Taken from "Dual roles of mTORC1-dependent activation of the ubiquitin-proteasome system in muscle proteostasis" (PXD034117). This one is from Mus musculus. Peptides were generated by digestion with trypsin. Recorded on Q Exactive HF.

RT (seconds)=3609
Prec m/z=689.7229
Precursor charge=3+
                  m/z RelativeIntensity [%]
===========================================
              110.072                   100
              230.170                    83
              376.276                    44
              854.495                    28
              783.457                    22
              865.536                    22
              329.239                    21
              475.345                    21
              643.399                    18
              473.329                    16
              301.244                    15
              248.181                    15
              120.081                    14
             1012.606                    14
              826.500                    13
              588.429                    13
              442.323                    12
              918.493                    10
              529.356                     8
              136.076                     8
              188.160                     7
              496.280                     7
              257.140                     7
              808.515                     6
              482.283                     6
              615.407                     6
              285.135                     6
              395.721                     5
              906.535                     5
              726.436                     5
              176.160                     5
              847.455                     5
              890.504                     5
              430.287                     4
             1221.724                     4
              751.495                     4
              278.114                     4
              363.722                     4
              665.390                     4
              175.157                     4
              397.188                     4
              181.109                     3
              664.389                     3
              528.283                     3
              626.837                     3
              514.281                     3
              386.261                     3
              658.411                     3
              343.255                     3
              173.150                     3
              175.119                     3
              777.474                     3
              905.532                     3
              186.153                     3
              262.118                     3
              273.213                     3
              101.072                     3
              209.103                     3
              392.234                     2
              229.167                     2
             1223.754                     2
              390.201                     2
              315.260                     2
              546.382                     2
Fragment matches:
y1 +K[+229.1629]: 376.28
y2 +V: 475.35
y3 +L: 588.43
y4 +Y: 751.50
y5 +G: 808.52
y6 +G: 865.54
y7 +F: 1012.61
b1 +[+229.1629]-V: 329.24
b2 +L: 442.32
b3 +S: 529.36
b4 +N: 643.40
b6 +M[+15.9949]G: 847.46
b7 +A: 918.49
b8^2 +H: 528.28
b5-64: 726.44
b6-64: 783.46
b7-64: 854.50
a1: 301.24
a4: 615.41
a7: 890.50
internal-AH-28: 181.11
internal-AH: 209.10
internal-HF-28: 257.14
internal-FGG: 262.12
internal-GGY: 278.11
internal-HF: 285.14
imm. H: 110.07
imm. F: 120.08
imm. Y: 136.08
tag ion: 230.17
Best hit: [+229.1629]-VLSNM[+15.9949]GAHFGGYLVK[+229.1629]
Estimated probability: 99%
Molecular formula: C89[13C]8H153N21[15N]2O24S
Calculated mass: 2066.1389 Da
Precursor error: +3.9 ppm
Intensity explained: 77%
From protein: Troponin T, slow skeletal muscle (Tnnt1, O88346)
Protein's organism: Mus musculus
Observed mass: 2066.147 Da